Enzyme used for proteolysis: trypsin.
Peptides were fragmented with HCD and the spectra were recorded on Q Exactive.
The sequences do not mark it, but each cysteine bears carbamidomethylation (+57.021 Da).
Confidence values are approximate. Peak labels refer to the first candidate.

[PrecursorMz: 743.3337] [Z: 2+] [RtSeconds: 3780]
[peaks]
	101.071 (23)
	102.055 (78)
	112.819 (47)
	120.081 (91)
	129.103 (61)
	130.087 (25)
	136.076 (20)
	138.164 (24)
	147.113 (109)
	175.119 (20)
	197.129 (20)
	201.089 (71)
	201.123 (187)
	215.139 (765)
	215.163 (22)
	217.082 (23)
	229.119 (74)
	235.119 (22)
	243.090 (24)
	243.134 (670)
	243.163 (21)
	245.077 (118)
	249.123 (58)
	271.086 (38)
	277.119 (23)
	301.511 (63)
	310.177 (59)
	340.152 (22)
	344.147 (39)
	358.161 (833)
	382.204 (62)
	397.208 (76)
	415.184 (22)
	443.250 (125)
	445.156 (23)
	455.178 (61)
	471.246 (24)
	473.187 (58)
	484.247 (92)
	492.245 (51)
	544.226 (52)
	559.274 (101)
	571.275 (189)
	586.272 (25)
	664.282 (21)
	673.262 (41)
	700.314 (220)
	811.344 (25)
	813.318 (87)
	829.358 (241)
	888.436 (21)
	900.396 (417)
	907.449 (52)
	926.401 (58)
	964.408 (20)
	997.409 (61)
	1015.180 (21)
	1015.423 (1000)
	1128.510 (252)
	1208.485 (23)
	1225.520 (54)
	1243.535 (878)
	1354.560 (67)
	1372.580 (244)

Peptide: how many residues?
Peptide length = 13 residues.

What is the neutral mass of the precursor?
1484.653 Da, from (m/z − 1.00728) × 2.

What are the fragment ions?
imm E at 102.055, y(1)-H2O+ at 129.103, y(1)-NH3+ at 130.087, imm Y at 136.076, y(1)+ at 147.113, internal AE at 201.089, internal DI-CO at 201.123, a(2)+ at 215.139, internal ES at 217.082, internal DI at 229.119, b(2)+ at 243.134, internal ED at 245.077, y(2)+ at 310.177, b(3)-H2O+ at 340.152, internal DID at 344.147, b(3)+ at 358.161, y(3)+ at 397.208, y(7)++ at 415.184, a(4)+ at 443.250, internal DAEE at 445.156, b(4)+ at 471.246, internal EDID at 473.187, y(4)+ at 484.247, y(5)+ at 571.275, b(5)+ at 586.272, y(6)+ at 700.314, y(7)-H2O+ at 811.344, y(7)+ at 829.358, y(8)+ at 900.396, y(9)-H2O+ at 997.409, y(9)+ at 1015.423, y(10)+ at 1128.510, y(11)-H2O+ at 1225.520, y(11)+ at 1243.535, y(12)-H2O+ at 1354.560, y(12)+ at 1372.580

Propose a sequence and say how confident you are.
IEDIDAEESSSYK
ID confidence: almost certain, 99%

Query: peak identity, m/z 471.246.
Identity of m/z 471.246: b(4)+ - the first 4 residues (IEDI), charge 1+.

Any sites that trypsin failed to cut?
Missed sites: 0.